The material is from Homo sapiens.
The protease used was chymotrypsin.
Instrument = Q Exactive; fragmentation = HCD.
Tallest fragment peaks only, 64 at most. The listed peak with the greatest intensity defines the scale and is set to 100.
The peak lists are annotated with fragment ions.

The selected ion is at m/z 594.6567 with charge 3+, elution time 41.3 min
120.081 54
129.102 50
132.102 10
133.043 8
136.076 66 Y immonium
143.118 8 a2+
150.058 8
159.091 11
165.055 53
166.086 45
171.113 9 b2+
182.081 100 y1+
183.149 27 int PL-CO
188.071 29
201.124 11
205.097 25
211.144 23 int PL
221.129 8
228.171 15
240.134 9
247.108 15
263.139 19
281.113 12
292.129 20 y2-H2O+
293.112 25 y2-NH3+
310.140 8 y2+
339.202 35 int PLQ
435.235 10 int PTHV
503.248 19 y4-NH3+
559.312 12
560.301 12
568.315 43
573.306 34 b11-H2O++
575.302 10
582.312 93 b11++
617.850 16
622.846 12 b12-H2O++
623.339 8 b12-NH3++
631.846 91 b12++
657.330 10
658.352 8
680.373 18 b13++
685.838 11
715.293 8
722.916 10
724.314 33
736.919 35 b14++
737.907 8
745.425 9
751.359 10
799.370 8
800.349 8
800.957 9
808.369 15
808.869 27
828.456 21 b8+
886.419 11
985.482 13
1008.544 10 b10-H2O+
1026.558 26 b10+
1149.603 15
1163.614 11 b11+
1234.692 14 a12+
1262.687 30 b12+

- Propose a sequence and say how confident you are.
  LGTDRITAPTHVPLQY
How sure: secure